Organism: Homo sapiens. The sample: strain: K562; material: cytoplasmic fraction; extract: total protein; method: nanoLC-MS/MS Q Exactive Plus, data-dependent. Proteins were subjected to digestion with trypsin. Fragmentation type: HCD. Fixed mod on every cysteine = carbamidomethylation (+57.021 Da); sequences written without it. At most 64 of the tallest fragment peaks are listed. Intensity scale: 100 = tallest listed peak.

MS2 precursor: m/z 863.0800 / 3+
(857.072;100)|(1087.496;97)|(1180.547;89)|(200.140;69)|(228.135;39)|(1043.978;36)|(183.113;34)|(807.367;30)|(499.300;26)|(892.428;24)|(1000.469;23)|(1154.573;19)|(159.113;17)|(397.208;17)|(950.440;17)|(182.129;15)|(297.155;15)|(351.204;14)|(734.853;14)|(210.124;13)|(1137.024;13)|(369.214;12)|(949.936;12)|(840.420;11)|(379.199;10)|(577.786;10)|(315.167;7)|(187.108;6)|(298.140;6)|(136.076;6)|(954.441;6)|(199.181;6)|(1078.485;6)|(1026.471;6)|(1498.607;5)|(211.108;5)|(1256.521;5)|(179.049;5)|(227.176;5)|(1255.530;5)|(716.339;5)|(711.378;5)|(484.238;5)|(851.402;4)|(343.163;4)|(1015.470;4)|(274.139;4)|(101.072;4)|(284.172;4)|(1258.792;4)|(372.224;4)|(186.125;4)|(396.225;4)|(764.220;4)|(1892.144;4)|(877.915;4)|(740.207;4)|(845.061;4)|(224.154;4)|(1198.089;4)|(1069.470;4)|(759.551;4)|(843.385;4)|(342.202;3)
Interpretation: QVSVSSTDSLDEDRIDEPDGLGPR
Chance of being right: 90%
Formula: C105H171N31O45; Monoisotopic mass: 2586.2045 Da; Precursor error: +5.3 ppm; Stretches of unproven order: Q1-V2, S9-D11, E12-D16, P18-D19, G20-R24
Annotated peaks: 101.072 (a1), 159.113 (int VS-CO), 187.108 (int VS), 200.140 (a2), 210.124 (b2-H2O), 211.108 (b2-NH3), 228.135 (b2), 274.139 (int SVS), 297.155 (b3-H2O), 298.140 (b3-NH3), 315.167 (b3), 343.163 (int DGLG), 396.225 (b4-H2O), 397.208 (b4-NH3), 484.238 (b5-NH3), 499.300 (y5), 711.378 (y7), 734.853 (y13(2+)), 840.420 (y8), 857.072 (p-H2O(3+)), 892.428 (y16(2+)), 949.936 (y17(2+)), 950.440 (y17(2+) M+1), 1000.469 (y18(2+)), 1043.978 (y19(2+)), 1078.485 (y20-H2O(2+)), 1087.496 (y20(2+)), 1137.024 (y21(2+)), 1180.547 (y22(2+))